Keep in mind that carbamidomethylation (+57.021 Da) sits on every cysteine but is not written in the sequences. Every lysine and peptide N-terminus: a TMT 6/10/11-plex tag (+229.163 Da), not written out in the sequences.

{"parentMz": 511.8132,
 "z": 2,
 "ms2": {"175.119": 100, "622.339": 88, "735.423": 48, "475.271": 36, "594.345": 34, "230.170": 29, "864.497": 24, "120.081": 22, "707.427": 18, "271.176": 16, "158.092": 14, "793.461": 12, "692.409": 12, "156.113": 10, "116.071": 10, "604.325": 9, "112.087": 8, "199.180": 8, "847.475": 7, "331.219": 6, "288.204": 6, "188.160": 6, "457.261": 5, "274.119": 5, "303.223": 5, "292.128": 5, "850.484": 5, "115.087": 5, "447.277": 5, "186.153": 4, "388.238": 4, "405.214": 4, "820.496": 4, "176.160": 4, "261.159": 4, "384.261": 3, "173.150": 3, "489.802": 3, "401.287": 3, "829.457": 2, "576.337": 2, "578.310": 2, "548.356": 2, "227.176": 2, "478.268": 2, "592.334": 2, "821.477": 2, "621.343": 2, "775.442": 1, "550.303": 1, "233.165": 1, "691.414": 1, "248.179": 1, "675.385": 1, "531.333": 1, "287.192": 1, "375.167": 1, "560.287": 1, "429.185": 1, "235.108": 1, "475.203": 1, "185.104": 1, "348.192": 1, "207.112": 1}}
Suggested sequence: TGSFLIR (prob. 98%)
Modifications: only the fixed ones
Explained intensity: 81%
Backbone bonds with an ion: 6 of 6
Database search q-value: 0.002
Protein: Tyrosine-protein kinase FRK (FRK, P42685)
Taxon: Homo sapiens
Measured neutral mass: 1021.612 Da
Stretches of unproven order: none
Fragment annotation: 112.087 imm(R-NH3), 120.081 imm(F), 158.092 y1-NH3, 175.119 y1, 199.180 internal-LI-CO, 207.112 internal-SF-CO, 227.176 internal-LI, 230.170 tag ion, 233.165 internal-FL-CO, 235.108 internal-SF, 261.159 internal-FL, 271.176 y2-NH3, 274.119 internal-GSF-H2O, 288.204 y2, 292.128 internal-GSF, 303.223 a1, 331.219 b1, 348.192 internal-SFL, 384.261 y3-NH3, 388.238 b2, 401.287 y3, 405.214 internal-GSFL, 447.277 a3, 457.261 b3-H2O, 475.271 b3, 531.333 y4-NH3, 548.356 y4, 594.345 a4, 604.325 b4-H2O, 622.339 b4, 675.385 y6-NH3, 692.409 y6, 707.427 a5, 735.423 b5

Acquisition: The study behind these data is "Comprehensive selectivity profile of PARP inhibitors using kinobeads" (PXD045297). Source organism: Homo sapiens. Conditions of this sample: material: lysate mix of HEK293, K-562, HepG2 cells and placenta; method: kinobeads pull-down, TMT labelled. The digestion used trypsin.